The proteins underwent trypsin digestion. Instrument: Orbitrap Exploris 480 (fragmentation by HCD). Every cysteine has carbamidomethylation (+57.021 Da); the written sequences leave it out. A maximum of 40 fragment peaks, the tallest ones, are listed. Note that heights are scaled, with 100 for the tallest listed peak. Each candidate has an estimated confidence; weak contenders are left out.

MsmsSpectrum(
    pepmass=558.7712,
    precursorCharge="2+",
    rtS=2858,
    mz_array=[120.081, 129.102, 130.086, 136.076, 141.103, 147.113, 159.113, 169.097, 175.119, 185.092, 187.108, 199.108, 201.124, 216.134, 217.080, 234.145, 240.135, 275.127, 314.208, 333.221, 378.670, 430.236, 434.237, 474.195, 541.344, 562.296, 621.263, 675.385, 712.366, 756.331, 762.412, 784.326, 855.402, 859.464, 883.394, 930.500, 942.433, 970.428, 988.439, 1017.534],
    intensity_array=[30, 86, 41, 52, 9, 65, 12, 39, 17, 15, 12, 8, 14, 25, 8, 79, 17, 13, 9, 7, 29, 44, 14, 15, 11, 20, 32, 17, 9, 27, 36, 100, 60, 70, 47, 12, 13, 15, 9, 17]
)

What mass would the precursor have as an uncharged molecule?
Computed: 1115.528 Da. Method: (m/z − 1.00728) × 2.

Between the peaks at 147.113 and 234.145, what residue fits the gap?
Between the peaks lies a gap of 87.032, matching serine (S), for which the residue mass is 87.032.

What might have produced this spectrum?
  SDRDFYVSK, 0.99

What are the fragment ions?
147.113: y(1), 234.145: y(2), 474.195: b(4), 621.263: b(5), 784.326: b(6), 883.394: b(7), 970.428: b(8), 129.102: y(1)-H2O, 130.086: y(1)-NH3, 216.134: y(2)-H2O, 756.331: a(6), 855.402: a(7), 942.433: a(8), 159.113: internal-VS-CO, 169.097: internal-VS-H2O, 187.108: internal-VS, 120.081: imm(F), 136.076: imm(Y)

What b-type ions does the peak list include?
b4, b5, b6, b7 and b8.